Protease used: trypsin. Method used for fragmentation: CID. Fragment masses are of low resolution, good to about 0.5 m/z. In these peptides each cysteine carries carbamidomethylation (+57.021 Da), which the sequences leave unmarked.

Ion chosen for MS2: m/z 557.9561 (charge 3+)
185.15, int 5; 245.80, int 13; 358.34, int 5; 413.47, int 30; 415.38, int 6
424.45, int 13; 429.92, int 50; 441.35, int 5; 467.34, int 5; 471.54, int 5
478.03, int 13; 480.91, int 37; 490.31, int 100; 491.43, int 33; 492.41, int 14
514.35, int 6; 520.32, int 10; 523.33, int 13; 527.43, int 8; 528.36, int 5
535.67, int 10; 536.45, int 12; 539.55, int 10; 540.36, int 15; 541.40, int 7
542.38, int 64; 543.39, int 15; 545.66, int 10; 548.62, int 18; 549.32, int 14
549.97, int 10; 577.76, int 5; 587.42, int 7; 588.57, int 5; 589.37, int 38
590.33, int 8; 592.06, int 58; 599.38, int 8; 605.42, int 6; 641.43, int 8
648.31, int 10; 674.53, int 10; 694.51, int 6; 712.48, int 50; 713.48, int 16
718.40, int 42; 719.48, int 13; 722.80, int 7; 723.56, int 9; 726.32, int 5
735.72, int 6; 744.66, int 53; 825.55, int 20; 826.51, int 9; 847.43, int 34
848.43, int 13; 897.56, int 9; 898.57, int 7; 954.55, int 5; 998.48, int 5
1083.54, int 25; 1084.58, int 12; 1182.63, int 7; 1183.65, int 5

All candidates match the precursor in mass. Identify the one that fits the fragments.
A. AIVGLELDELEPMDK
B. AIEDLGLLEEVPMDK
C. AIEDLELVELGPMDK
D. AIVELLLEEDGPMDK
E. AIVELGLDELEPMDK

B, which is AIEDLGLLEEVPMDK.

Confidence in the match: 0.99
Marked peaks: 490.31 = y4, 245.80 = y4^2, 589.37 = y5 +V, 718.40 = y6 +E, 847.43 = y7 +E, 424.45 = y7^2, 480.91 = y8^2 +L, 744.66 = y13^2, 185.15 = b2 +AI, 599.38 = b6, 712.48 = b7 +L, 825.55 = b8 +L, 413.47 = b8^2, 954.55 = b9 +E, 478.03 = b9^2, 1083.54 = b10 +E, 1182.63 = b11 +V, 592.06 = b11^2, 415.38 = y7-H2O^2, 694.51 = b7-H2O, 514.35 = a5, 542.38 = b5 or b10^2, 491.43 = y4+i, 590.33 = y5+i, 713.48 = b7+i, 719.48 = y6+i, 826.51 = b8+i, 848.43 = y7+i, 1084.58 = b10+i, 1183.65 = b11+i